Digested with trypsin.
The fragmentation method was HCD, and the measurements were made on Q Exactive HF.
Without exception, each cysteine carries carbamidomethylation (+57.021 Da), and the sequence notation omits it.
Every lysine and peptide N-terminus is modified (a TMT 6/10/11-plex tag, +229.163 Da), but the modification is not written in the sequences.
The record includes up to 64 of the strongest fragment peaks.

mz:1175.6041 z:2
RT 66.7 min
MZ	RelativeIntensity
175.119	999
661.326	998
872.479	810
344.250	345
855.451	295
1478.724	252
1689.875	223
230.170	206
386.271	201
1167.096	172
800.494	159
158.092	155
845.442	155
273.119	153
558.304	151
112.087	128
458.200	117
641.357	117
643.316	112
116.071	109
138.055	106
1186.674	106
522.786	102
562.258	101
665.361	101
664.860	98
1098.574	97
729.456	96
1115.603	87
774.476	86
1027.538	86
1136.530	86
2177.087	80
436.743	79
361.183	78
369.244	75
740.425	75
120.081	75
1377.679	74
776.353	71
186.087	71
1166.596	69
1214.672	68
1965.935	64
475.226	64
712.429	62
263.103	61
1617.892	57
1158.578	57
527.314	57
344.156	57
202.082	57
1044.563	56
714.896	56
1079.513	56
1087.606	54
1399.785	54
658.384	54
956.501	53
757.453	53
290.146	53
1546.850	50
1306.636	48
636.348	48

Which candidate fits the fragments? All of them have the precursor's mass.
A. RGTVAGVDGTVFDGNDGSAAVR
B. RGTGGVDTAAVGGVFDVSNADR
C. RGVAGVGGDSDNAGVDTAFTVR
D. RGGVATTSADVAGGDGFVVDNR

Candidate B.

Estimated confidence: 0.99
What each peak is: 112.087 = imm(R-NH3), 120.081 = imm(F), 158.092 = y1-NH3, 175.119 = y1, 186.087 = internal-NA, 202.082 = internal-SN, 230.170 = intact tag, 263.103 = internal-FD, 273.119 = y2-NH3, 290.146 = y2, 344.156 = y3-NH3, 361.183 = y3, 386.271 = b1, 458.200 = y4-NH3, 475.226 = y4, 527.314 = b3-NH3, 562.258 = y5, 636.348 = b12++, 641.357 = b5-NH3, 643.316 = y6-H2O, 658.384 = b5, 661.326 = y6, 664.860 = b13++, 665.361 = b13++ isotope, 729.456 = a6, 740.425 = b6-NH3, 757.453 = b6, 776.353 = y7, 845.442 = b16++, 855.451 = b7-NH3, 872.479 = b7, 956.501 = b8-NH3, 1027.538 = b9-NH3, 1044.563 = b9, 1079.513 = y10, 1087.606 = a10, 1098.574 = b10-NH3, 1115.603 = b10, 1136.530 = y11, 1166.596 = parent-H2O++, 1167.096 = parent-NH3++, 1186.674 = a11, 1214.672 = b11, 1306.636 = y13, 1377.679 = y14, 1478.724 = y15, 1689.875 = b16